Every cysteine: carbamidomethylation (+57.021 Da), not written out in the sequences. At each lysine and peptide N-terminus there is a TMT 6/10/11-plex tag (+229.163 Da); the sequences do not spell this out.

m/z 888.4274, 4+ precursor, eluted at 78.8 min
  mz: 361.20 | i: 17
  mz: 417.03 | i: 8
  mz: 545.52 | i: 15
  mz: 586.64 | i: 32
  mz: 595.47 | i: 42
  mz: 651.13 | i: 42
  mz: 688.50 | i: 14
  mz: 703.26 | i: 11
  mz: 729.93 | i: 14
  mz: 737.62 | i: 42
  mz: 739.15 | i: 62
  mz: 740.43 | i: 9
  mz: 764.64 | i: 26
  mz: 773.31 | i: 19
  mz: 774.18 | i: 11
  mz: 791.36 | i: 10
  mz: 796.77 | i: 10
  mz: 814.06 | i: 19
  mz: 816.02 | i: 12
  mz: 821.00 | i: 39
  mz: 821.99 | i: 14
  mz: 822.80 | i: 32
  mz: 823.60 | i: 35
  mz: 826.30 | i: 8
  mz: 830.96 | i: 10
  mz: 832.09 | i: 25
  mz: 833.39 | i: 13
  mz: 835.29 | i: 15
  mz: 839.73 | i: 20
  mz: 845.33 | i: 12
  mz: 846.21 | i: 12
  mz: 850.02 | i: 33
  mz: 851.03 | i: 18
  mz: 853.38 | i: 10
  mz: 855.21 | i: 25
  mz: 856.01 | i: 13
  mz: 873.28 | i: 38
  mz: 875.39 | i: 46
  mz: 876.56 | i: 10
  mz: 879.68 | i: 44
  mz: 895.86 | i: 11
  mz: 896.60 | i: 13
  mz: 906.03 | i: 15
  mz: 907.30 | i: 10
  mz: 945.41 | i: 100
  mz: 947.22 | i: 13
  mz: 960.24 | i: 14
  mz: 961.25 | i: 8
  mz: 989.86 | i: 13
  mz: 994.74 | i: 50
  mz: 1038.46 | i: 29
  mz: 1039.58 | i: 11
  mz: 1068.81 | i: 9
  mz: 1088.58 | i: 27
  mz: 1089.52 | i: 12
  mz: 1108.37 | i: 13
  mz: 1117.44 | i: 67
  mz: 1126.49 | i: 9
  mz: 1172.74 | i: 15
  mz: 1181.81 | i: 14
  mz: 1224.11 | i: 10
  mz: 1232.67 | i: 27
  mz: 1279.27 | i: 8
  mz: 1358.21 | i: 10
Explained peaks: [(417.03, "y3"), (739.15, "y6"), (906.03, "y7"), (1117.44, "y17^2"), (1181.81, "y18^2"), (703.26, "b5"), (832.09, "b6"), (960.24, "b7"), (773.31, "b13-98^2"), (873.28, "b15-98^2"), (822.80, "b14-98^2 or b13^2"), (961.25, "b7 M+1")]
Candidate peptides:
  MPSGTEQQTEGT[Phospho]SVTFSPLKS[Phospho]PPQLER, probability 25%
  MPSGTEQQTEGTS[Phospho]VTFSPLKS[Phospho]PPQLER, probability 25%
  MPSGTEQQT[Phospho]EGTSVTFSPLKS[Phospho]PPQLER, probability 15%
  MPSGTEQQTEGTSVTFS[Phospho]PLKS[Phospho]PPQLER, probability 10%
Precursor neutral mass: 3549.680 Da

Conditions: Biological source: Homo sapiens. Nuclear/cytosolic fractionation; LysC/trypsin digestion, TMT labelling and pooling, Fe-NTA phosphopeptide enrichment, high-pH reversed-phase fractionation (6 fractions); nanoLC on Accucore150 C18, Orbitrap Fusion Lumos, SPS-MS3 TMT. The sample: strain: HEK293T; material: cells; extract: phosphopeptide enrichment (Fe-NTA); fraction: 6. The proteins were cleaved with trypsin. Run on Orbitrap Fusion Lumos, fragmented with CID. The fragment scans are low resolution (about ±0.5 m/z).